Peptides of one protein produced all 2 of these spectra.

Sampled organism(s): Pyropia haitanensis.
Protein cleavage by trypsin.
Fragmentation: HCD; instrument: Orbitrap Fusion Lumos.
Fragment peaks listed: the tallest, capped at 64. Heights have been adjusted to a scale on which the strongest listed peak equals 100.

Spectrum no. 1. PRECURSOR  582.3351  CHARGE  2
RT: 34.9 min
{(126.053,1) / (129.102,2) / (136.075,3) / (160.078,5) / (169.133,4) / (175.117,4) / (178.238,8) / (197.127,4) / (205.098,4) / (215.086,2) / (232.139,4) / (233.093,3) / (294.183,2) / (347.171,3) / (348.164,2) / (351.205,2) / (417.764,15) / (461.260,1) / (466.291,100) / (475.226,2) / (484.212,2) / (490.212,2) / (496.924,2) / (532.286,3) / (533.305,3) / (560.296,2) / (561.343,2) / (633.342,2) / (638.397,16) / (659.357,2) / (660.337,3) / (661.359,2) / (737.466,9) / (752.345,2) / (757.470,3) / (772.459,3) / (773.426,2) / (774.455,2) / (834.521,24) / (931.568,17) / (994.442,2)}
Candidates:
  MTPPVGPLPVR 0.99
Peak labels: 169.133 int(PV-CO); 175.117 y(1); 197.127 int(PV); 205.098 a(2); 215.086 b(2)-H2O; 233.093 b(2); 294.183 int(PPV); 351.205 int(PPVG); 417.764 y(8)^2; 466.291 y(9)^2; 638.397 y(6); 737.466 y(7); 834.521 y(8); 931.568 y(9)

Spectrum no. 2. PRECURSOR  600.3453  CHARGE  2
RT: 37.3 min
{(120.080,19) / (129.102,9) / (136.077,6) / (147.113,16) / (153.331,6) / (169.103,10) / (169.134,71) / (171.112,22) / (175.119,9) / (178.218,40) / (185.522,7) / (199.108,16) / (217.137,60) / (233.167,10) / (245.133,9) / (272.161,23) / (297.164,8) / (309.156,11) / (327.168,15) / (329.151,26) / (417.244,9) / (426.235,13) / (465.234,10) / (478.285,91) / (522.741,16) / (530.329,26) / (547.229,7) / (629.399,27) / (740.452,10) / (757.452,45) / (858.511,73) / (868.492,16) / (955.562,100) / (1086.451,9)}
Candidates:
  LMPTQVLNGVK 0.99
Peak labels: 129.102 y(1)-H2O; 147.113 y(1); 171.112 int(PT-CO); 199.108 int(PT); 217.137 a(2); 245.133 b(2); 309.156 int(PTQ-H2O); 327.168 int(PTQ); 417.244 y(4); 426.235 int(PTQV); 478.285 y(9)^2; 530.329 y(5); 629.399 y(6); 757.452 y(7); 858.511 y(8); 955.562 y(9)

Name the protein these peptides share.
Carbonic anhydrase (A0A075WUA8).

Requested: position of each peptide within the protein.
MTPPVGPLPVR (76-86), LMPTQVLNGVK (97-107).

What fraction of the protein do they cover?
Coverage by residue: 22 of 287 (8%).